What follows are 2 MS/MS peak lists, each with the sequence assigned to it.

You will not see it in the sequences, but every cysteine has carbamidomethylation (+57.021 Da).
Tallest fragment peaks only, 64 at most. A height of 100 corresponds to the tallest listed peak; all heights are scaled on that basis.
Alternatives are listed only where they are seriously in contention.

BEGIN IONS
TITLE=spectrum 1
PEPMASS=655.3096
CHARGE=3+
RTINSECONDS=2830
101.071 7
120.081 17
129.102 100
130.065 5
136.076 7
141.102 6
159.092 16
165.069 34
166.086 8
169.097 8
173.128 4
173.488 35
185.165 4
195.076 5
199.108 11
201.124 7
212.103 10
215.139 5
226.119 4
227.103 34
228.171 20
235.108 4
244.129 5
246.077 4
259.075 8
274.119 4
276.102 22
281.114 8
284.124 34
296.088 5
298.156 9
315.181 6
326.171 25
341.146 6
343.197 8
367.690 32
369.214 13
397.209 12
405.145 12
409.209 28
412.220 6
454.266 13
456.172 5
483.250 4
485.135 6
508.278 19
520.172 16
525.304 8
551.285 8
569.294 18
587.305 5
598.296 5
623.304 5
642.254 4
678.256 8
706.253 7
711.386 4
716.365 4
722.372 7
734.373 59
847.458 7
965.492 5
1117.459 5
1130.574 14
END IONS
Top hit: M(ox)QEDWKPADIPEVKDF
Chance of being right: 0.99
Peak labels:
- y1 +F, 166.09
- y2 +D, 281.11
- y3 +K, 409.21
- y4 +V, 508.28
- y6 +PE, 734.37
- y6++, 367.69
- y7 +I, 847.46
- y10 +PAD, 1130.57
- b2 +M(ox)Q, 276.10
- b3 +E, 405.15
- b4 +D, 520.17
- b5 +W, 706.25
- b9, 1117.46
- y6-H2O, 716.37
- b2-CH4SO, 212.10
- b2-NH3, 259.08
- b3-CH4SO, 341.15
- b4-CH4SO, 456.17
- b5-CH4SO, 642.25
- a5, 678.26
- PAD internal, 284.12
- DIP internal, 326.17
- VKD internal, 343.20
- PADI internal, 397.21
- KPAD internal, 412.22
- PEVK internal, 454.27
- PEVKD internal, 569.29
- PADIPE internal, 623.30
- immonium Q, 101.07
- immonium F, 120.08
- immonium W, 159.09

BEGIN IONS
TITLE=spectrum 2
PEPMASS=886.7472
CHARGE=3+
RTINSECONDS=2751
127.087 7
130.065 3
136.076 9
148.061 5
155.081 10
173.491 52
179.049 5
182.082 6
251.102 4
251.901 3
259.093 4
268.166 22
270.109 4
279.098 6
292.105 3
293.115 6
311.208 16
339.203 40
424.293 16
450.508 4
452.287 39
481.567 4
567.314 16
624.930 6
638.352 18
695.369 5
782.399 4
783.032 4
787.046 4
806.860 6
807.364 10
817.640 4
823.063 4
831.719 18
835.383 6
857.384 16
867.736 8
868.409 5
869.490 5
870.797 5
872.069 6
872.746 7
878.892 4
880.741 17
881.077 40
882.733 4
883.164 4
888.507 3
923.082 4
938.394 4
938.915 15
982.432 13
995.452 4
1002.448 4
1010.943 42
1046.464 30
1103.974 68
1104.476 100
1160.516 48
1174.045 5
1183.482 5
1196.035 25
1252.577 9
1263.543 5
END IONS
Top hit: GPLAIDAGSYTGSSGGYNSPHNKNFF
Chance of being right: 0.90
Peak labels:
- y15++, 806.86
- y16++ +T, 857.38
- y17++ +Y, 938.92
- y18++ +S, 982.43
- y19++ +G, 1010.94
- y20++ +A, 1046.46
- y21++ +D, 1103.97
- y22++ +I, 1160.52
- y23++ +A, 1196.04
- y24++ +L, 1252.58
- y24+++, 835.38
- y25+++ +P, 867.74
- b2 +GP, 155.08
- b3 +L, 268.17
- b4 +A, 339.20
- b5 +I, 452.29
- b6 +D, 567.31
- b7 +A, 638.35
- b8 +G, 695.37
- b9 +S, 782.40
- b21++, 995.45
- a2, 127.09
- a4, 311.21
- a5, 424.29
- parent-H2O+++, 880.74
- parent-NH3+++, 881.08
- SY internal, 251.10
- immonium Y, 136.08
- y15++ isotope, 807.36
- y21++ isotope, 1104.48

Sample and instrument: The digest was prepared with trypsin. Spectra were acquired by HCD fragmentation; the instrument was Orbitrap Fusion.